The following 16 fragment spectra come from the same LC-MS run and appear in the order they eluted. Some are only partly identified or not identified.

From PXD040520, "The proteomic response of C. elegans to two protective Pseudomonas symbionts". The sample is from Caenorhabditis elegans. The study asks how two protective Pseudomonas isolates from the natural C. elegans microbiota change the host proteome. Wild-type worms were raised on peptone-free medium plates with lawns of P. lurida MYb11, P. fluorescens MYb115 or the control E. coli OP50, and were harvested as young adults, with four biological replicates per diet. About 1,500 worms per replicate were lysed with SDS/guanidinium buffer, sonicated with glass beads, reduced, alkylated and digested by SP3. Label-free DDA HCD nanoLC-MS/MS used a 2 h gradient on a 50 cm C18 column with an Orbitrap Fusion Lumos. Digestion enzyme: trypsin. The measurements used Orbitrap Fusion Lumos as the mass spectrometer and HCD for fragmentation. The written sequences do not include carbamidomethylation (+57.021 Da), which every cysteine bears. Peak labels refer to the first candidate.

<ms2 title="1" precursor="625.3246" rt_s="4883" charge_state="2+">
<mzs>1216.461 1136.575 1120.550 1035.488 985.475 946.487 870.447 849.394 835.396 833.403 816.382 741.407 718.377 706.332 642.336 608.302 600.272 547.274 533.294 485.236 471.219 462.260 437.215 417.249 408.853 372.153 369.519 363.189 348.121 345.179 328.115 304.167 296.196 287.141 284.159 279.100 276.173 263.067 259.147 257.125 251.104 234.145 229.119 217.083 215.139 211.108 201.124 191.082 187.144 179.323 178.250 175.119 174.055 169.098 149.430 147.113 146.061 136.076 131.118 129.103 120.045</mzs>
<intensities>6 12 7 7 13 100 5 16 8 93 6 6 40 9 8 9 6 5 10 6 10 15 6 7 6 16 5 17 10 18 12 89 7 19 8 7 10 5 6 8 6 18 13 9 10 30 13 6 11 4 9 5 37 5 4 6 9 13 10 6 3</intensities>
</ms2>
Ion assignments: 147.113: y1, 234.145: y2, 363.189: y3, 462.260: y4, 533.294: y5, 718.377: y7, 833.403: y8, 946.487: y9, 304.167: b2, 417.249: b3, 129.103: y1-H2O, 345.179: y3-H2O, 816.382: y8-NH3, 870.447: b8-NH3, 276.173: a2, 201.124: int. ID-CO, 217.083: int. ES, 229.119: int. ID, 257.125: int. GQA, 372.153: int. DGQA
Assignment: LW[Trp->Kynurenin]IDGQAVESK
Confidence in the match: 0.90
Precursor mass error: -0.3 ppm; Bond coverage: 8 of 10; Species: Caenorhabditis elegans

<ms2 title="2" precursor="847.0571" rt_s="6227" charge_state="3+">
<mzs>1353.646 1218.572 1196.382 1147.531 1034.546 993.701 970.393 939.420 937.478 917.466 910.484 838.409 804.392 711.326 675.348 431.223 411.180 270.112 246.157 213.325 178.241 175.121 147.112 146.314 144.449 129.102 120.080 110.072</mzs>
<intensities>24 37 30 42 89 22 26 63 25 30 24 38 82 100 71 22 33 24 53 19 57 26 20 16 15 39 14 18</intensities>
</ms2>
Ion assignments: 175.121: y1, 246.157: y2, 675.348: y7, 804.392: y8, 917.466: y9, 1147.531: y11, 1218.572: y12, 411.180: b3, 711.326: b6, 939.420: b8, 270.112: int. PDG, 110.072: H immonium
Assignment: LHCTAQPMPDGLADDIEGGTVN[Deamidated]AR
Confidence in the match: 0.90
Precursor mass error: +0.6 ppm; Bond coverage: 10 of 23; Species: Caenorhabditis elegans

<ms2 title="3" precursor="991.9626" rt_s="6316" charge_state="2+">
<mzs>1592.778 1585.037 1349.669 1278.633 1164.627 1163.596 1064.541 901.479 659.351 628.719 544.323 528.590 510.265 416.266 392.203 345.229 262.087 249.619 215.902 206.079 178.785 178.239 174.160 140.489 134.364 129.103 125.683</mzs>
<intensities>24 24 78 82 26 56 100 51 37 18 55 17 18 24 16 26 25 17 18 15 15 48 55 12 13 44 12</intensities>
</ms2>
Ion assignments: 345.229: y3, 416.266: y4, 544.323: y5, 659.351: y6, 901.479: y8, 1064.541: y9, 1163.596: y10, 1278.633: y11, 1349.669: y12, 1592.778: y14, 262.087: int. M[Oxidation]N
Assignment: IEM[Oxidation]NEADVYEIDQAGLR at M+1
Confidence in the match: 0.99
Bond coverage: 10 of 16; Species: Caenorhabditis elegans

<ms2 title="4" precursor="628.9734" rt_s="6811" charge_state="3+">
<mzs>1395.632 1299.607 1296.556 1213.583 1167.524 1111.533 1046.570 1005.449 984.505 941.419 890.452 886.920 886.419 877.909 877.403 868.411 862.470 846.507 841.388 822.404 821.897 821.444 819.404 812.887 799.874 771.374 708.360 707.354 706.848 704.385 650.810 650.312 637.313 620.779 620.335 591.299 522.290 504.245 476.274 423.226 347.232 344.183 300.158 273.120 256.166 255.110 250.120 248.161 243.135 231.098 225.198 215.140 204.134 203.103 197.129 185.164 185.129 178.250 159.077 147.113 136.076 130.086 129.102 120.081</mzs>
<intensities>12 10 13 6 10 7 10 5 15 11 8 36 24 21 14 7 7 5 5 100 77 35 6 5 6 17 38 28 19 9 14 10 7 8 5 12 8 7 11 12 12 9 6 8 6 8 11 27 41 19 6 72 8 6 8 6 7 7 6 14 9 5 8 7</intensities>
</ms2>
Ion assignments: 147.113: y1, 248.161: y2, 347.232: y3, 476.274: y4, 591.299: y5, 704.385: y6, 841.388: y7, 1111.533: y10, 1299.607: y12, 650.312: y12^2+, 706.848: y13^2+, 771.374: y14^2+, 821.897: y15^2+, 886.419: y16^2+, 243.135: b2, 344.183: b3, 129.102: y1-H2O, 130.086: y1-NH3, 812.887: y15-H2O^2+, 877.403: y16-H2O^2+, 877.909: y16-NH3^2+, 215.140: a2, 203.103: int. ET-CO, 231.098: int. ET, 650.810: y12^2+ isotope, 707.354: y13^2+ isotope, 822.404: y15^2+ isotope, 886.920: y16^2+ isotope
Assignment: LETELSTAQADLDEVTK plus a sodium ion in place of a proton (+21.982 Da), site not determined
Confidence in the match: 0.90
Species: Caenorhabditis elegans

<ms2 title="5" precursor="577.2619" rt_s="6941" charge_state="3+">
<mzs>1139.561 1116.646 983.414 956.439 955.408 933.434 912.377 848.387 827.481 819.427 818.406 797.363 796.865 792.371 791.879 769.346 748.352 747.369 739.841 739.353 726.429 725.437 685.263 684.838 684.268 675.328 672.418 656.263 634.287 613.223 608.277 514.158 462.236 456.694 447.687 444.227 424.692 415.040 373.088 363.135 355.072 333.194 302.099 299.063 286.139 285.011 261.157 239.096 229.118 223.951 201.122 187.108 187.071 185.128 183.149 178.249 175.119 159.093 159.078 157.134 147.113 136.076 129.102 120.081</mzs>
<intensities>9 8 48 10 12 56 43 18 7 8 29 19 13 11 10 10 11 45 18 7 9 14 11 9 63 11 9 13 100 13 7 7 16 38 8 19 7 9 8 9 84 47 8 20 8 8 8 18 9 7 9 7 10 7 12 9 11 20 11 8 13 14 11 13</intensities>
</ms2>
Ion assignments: 147.113: y1, 333.194: y2, 462.236: y3, 634.287: y5, 747.369: y6, 818.406: y7, 933.434: y8, 748.352: y13^2+, 791.879: y14^2+, 363.135: b3, 514.158: b4, 613.223: b5, 684.268: b6, 912.377: b8, 983.414: b9, 129.102: y1-H2O, 444.227: y3-H2O, 675.328: y12-H2O^2+, 739.353: y13-H2O^2+, 739.841: y13-NH3^2+, 157.134: int. AI-CO, 159.078: int. DA-CO, 185.128: int. AI, 187.071: int. DA, 201.122: int. ID-CO, 229.118: int. ID, 286.139: int. LGD, 302.099: int. GDE, 159.093: W immonium
Assignment: M[Oxidation]SQEVAIDALGDEWK + a sodium ion in place of a proton (+21.982 Da) (site open)
Confidence in the match: 0.90
Species: Caenorhabditis elegans

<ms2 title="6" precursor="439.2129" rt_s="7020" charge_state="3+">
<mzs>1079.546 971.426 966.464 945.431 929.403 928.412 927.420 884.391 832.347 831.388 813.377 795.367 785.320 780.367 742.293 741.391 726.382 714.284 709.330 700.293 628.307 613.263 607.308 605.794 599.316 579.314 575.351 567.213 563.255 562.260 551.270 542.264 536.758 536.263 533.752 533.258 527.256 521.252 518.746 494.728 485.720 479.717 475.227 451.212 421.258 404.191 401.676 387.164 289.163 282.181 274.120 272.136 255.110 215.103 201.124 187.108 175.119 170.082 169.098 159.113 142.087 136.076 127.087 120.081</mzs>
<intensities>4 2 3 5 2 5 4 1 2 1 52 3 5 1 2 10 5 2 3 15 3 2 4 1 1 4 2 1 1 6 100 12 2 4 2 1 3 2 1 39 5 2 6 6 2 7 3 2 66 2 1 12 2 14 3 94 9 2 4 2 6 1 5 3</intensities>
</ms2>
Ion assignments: -
Assignment: unidentified

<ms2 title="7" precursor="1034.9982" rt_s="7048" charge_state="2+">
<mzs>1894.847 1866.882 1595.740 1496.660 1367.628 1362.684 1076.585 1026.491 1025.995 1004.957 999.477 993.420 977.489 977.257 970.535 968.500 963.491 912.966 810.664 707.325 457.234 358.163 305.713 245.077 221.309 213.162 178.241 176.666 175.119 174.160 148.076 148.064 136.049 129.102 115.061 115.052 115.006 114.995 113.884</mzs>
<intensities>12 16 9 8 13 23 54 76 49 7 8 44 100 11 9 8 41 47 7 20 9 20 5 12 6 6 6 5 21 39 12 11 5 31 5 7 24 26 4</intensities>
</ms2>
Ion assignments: 175.119: y1, 1076.585: y10, 1362.684: y13, 912.966: y17^2+, 977.489: y18^2+, 245.077: b2, 358.163: b3, 457.234: b4, 707.325: b6, 993.420: b9, 1367.628: b12, 1496.660: y14-NH3, 1595.740: y15-NH3, 1025.995: precursor-H2O^2+, 1026.491: precursor-NH3^2+, 213.162: int. IV
Assignment: DEIVVEGNDVQFVSQAAAR + a sodium ion in place of a proton (+21.982 Da) (site open)
Confidence in the match: 0.40
Other contenders: none of these (0.60)

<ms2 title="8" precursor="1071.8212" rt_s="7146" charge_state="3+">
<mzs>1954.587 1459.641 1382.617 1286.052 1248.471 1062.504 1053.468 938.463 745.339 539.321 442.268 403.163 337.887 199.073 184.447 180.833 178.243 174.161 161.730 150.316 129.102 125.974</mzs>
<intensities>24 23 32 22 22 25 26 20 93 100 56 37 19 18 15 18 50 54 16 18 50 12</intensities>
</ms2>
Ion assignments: 442.268: y4, 539.321: y5, 1459.641: y13, 745.339: b7, 129.102: y1-H2O
Assignment: KDDDSALPASAPVDLQEDDDDDTPFPPPTK at M+2
Confidence in the match: 0.60
Other contenders: none of these (0.40)

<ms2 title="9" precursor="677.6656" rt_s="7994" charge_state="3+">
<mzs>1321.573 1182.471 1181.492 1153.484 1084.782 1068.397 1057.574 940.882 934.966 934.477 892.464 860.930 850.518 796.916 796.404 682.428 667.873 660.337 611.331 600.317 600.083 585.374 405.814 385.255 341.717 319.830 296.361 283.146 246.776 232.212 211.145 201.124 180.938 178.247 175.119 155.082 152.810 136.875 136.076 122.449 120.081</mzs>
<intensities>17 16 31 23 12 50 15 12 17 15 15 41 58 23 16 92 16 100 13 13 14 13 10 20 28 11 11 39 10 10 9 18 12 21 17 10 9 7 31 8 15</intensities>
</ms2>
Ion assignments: 175.119: y1, 385.255: y3, 585.374: y5, 682.428: y6, 341.717: y6^2+, 850.518: y8, 796.404: y14^2+, 860.930: y15^2+, 1068.397: b8, 1181.492: b9, 283.146: a2, 1153.484: a9, 201.124: int. SL, 211.145: int. LP, 120.081: F immonium, 136.076: Y immonium
Assignment: YFEEQYGELPAPSLPLR plus a sodium ion in place of a proton (+21.982 Da), site not determined
Confidence in the match: 0.90
Species: Caenorhabditis elegans

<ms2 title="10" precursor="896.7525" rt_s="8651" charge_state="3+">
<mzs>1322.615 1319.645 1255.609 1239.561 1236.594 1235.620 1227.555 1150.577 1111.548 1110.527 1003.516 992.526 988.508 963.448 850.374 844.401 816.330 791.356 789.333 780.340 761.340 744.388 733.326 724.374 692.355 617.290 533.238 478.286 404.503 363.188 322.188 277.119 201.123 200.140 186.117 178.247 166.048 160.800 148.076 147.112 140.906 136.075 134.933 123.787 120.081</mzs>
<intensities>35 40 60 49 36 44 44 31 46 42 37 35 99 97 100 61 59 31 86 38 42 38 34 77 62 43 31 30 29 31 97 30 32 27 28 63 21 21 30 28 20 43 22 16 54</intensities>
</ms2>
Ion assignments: 147.112: y1, 744.388: y6, 988.508: y8, 1319.645: y11, 850.374: b9, 963.448: b10, 1110.527: b11, 1239.561: b12, 733.326: b14^2+, 780.340: y13-H2O^2+, 761.340: b8-H2O, 120.081: F immonium, 136.075: Y immonium
Assignment: DAGGNHNLALFEEPSM[Oxidation]PFFSSYLK at M+1
Confidence in the match: 0.85
Other contenders: none of these (0.15)
Bond coverage: 9 of 23; Species: Caenorhabditis elegans

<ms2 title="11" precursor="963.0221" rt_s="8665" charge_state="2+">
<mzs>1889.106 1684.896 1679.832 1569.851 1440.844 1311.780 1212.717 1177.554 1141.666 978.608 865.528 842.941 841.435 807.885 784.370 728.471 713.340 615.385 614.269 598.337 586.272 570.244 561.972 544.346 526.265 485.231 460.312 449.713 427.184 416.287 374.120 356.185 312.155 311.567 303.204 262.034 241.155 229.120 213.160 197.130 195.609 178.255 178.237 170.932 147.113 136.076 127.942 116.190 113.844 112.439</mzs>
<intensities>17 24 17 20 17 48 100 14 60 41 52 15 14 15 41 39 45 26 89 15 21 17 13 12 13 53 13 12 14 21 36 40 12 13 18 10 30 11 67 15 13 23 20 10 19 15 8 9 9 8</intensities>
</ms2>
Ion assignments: 147.113: y1, 303.204: y3, 416.287: y4, 544.346: y5, 615.385: y6, 728.471: y7, 865.528: y8, 978.608: y9, 1141.666: y10, 1212.717: y11, 1311.780: y12, 1440.844: y13, 1569.851: y14, 1684.896: y15, 842.941: y15^2+, 241.155: b2, 356.185: b3, 485.231: b4, 614.269: b5, 713.340: b6, 784.370: b7, 598.337: y11-NH3^2+, 213.160: a2, 586.272: a5, 229.120: int. LD, 374.120: int. DEE, 136.076: Y immonium
Assignment: [Delta:H(2)C(2)]-TLDEEVAYLHLAQLGVK
Confidence in the match: 0.90
Precursor mass error: -0.5 ppm; Bond coverage: 14 of 16; Species: Caenorhabditis elegans

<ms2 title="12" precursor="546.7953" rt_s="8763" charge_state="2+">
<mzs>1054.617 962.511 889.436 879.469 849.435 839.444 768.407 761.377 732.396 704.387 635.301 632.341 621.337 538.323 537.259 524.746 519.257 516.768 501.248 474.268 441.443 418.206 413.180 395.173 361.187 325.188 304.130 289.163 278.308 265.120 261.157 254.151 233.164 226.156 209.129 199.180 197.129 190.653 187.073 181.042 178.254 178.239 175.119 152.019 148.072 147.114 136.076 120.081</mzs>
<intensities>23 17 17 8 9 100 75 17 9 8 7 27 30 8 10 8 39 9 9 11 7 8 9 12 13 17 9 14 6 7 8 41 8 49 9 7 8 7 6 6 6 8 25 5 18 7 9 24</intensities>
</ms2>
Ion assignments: 175.119: y1, 361.187: y3, 474.268: y4, 621.337: y5, 768.407: y6, 839.444: y7, 254.151: b2, 325.188: b3, 226.156: a2, 187.073: int. GE, 120.081: F immonium
Assignment: [Delta:H(2)C(2)]-NLAFFIGER
Confidence in the match: 0.85
Other contenders: none of these (0.15)
Precursor mass error: -0.3 ppm; Bond coverage: 6 of 8; Species: Caenorhabditis elegans

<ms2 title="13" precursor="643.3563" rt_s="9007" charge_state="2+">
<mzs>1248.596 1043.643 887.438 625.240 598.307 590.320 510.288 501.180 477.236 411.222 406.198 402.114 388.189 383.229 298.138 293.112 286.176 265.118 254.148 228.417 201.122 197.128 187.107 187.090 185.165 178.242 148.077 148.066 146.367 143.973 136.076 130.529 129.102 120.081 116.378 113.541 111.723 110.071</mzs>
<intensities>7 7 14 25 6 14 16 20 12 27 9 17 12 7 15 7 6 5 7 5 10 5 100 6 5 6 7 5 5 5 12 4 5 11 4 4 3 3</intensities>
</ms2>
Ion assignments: 187.107: y2, 286.176: y3, 293.112: b2, 406.198: b3, 477.236: b4, 590.320: b5, 887.438: b8, 510.288: y5-H2O, 388.189: b3-H2O, 265.118: a2, 197.128: int. VP, 298.138: int. PAE, 411.222: int. LPAE, 136.076: Y immonium
Assignment: EYLALPAEIVPA
Confidence in the match: 0.99
Precursor mass error: +1.2 ppm; Bond coverage: 7 of 11; Species: Caenorhabditis elegans

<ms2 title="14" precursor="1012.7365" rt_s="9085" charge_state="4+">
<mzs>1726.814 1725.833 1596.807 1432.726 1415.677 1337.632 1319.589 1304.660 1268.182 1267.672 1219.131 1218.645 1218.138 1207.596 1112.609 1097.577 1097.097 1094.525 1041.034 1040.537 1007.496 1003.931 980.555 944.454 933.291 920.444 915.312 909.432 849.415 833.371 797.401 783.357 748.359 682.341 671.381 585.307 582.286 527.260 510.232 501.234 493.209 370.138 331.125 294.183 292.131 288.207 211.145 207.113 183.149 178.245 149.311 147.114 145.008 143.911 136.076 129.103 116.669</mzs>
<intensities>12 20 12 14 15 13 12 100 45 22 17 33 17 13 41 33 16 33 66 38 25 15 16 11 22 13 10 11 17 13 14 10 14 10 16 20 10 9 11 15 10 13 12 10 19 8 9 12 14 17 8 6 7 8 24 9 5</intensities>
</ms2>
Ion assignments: 147.114: y1, 294.183: y2, 585.307: y4, 748.359: y5, 849.415: y6, 920.444: y7, 1007.496: y8, 1094.525: y9, 1207.596: y10, 1304.660: y11, 1432.726: y12, 527.260: b6, 797.401: b10, 944.454: b11, 129.103: y1-H2O, 1415.677: y12-NH3, 510.232: b6-NH3, 1319.589: b15-NH3, 292.131: int. YGA, 136.076: Y immonium
Assignment: GAANNVGGGVFTYGAIDTTNCGALVAYQPLSSATYYQFK at M+1
Confidence in the match: 0.90
Bond coverage: 14 of 38; Species: Caenorhabditis elegans

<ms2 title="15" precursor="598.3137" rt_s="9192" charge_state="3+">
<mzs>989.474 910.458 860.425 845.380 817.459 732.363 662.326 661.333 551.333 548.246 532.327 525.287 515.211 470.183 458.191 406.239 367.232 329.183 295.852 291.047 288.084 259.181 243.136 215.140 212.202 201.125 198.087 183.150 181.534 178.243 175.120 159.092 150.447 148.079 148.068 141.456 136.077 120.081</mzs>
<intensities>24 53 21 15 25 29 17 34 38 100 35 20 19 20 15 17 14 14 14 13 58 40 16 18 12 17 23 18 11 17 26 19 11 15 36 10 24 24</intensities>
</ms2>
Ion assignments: 175.120: y1, 548.246: y5, 661.333: y6, 732.363: y7, 860.425: y8, 989.474: y9, 329.183: b4, 198.087: b3-H2O, 120.081: F immonium
Assignment: GSALLFTIEQALGDNSR at M+1
Confidence in the match: 0.90
Bond coverage: 7 of 16; Species: Caenorhabditis elegans

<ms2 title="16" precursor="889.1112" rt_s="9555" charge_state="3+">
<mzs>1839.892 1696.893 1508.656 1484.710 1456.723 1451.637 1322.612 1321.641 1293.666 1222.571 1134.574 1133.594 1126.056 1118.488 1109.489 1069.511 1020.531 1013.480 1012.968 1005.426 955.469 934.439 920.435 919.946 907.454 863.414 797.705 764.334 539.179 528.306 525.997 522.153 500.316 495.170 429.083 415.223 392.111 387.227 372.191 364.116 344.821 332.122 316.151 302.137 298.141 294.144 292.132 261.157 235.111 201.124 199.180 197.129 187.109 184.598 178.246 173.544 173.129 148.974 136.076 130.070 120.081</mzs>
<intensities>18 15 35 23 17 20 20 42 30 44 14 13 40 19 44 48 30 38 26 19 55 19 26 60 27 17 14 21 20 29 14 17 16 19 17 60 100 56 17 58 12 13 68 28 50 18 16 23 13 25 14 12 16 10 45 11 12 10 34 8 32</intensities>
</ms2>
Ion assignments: 261.157: y2, 907.454: y7, 1020.531: y8, 919.946: y15^2+, 955.469: y16^2+, 1012.968: y17^2+, 1069.511: y18^2+, 1126.056: y19^2+, 201.124: b2, 316.151: b3, 415.223: b4, 528.306: b5, 372.191: y3-H2O, 298.141: b3-H2O, 173.129: a2, 387.227: a4, 302.137: int. SDV, 120.081: F immonium
Assignment: LSDVIIDAPVENEDIIEFLQENK with a sodium ion in place of a proton (+21.982 Da) (unlocalised)
Confidence in the match: 0.40
Other contenders: none of these (0.60)